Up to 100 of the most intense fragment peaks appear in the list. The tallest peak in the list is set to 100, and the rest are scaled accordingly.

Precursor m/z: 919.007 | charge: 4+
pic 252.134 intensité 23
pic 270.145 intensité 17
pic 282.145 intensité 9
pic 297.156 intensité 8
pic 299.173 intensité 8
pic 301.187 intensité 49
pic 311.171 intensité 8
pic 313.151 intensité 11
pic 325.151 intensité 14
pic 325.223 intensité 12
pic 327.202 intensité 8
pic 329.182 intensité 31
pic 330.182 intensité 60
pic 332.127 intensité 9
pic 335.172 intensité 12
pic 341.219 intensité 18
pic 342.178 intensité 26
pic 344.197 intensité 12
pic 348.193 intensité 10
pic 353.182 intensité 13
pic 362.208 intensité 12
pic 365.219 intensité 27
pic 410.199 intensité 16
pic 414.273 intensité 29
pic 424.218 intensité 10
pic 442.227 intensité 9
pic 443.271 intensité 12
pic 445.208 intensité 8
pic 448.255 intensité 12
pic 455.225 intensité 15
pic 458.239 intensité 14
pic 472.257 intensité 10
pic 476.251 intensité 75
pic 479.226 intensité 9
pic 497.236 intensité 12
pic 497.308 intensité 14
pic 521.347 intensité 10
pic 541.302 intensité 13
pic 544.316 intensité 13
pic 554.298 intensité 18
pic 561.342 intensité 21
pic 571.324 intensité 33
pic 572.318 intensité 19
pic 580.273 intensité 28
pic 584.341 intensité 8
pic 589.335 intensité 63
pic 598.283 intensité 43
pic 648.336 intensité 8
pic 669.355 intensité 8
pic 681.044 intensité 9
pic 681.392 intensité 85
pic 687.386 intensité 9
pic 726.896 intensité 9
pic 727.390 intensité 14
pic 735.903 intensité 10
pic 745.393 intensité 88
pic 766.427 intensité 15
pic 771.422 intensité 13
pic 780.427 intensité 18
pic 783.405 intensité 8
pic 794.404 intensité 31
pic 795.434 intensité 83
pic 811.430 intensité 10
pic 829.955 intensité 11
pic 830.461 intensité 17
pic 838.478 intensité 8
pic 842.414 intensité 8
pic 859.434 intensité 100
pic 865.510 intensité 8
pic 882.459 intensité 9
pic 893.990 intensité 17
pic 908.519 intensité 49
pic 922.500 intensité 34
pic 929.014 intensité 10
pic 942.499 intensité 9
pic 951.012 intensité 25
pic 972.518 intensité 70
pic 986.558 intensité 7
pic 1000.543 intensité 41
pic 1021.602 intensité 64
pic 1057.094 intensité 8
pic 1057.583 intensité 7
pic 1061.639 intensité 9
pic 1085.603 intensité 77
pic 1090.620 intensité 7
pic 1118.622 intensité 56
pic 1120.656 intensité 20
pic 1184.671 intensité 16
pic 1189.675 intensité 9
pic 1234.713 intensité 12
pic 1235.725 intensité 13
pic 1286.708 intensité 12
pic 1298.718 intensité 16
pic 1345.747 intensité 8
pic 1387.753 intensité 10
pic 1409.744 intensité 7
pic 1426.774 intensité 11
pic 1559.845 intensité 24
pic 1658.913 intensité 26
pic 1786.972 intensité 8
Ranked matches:
* FTVQIPPSQSTPVKPVPATTAVQNVLINPSM[Oxidation]IGPK (confidence 0.90)
Mods: oxidation on M31
Calculated mass: 3671.9961 Da
Intensity explained: 66%
Protein match: Transcription initiation factor TFIID subunit 9B (TAF9B, Q9HBM6)
Residues: 183-217
Taxon: Homo sapiens
Residues whose order the peaks leave open: F1-V3, P6-V22, S30-M31, G33-K35
Peak annotations: 252.134 (int. PAT-H2O) | 270.145 (int. PAT) | 282.145 (int. PPS) | 299.173 (int. AVQ) | 301.187 (y3) | 311.171 (int. TVQ-H2O) | 313.151 (int. PSQ) | 325.223 (int. PVK) | 327.202 (int. NVL) | 329.182 (int. TVQ) | 330.182 (b3-H2O) | 332.127 (int. PSM[Oxidation]) | 341.219 (int. VQI) | 342.178 (int. VQN) | 348.193 (b3) | 365.219 (int. PVPA) | 414.273 (y4) | 442.227 (int. PATTA) | 448.255 (a4) | 458.239 (b4-H2O) | 476.251 (b4) | 497.236 (int. PPSQS) | 497.308 (y5-CH4SO) | 521.347 (int. PVKPV) | 541.302 (int. PATTAV) | 561.342 (a5) | 571.324 (b5-H2O) | 584.341 (y6-CH4SO) | 589.335 (b5) | 598.283 (int. PPSQST) | 648.336 (y6) | 669.355 (b6-NH3) | 681.392 (y7-CH4SO) | 745.393 (y7) | 795.434 (b15-H2O(2+)) | 842.414 (y8-NH3) | 859.434 (y8) | 893.990 (b17-NH3(2+)) | 908.519 (y9-CH4SO) | 929.014 (b18-H2O(2+)) | 972.518 (y9) | 1021.602 (y10-CH4SO) | 1085.603 (y10) | 1184.671 (y11) | 1234.713 (y12-CH4SO) | 1235.725 (y12-CH4SO M+1) | 1298.718 (y12) | 1409.744 (y13-NH3) | 1426.774 (y13) | 1786.972 (b17-NH3)

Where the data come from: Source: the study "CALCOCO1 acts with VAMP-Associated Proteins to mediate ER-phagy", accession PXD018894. The analysed material came from Homo sapiens. Conditions of this sample: strain: Flp-In T-REx HEK293; material: cell lysate; genotype: stable expression of EGFP-CALCOCO1; treatment: bait: EGFP-CALCOCO1; extract: GFP immunoprecipitate. Enzymatic digestion was performed using trypsin. The instrument was Q Exactive, and the fragmentation method was HCD.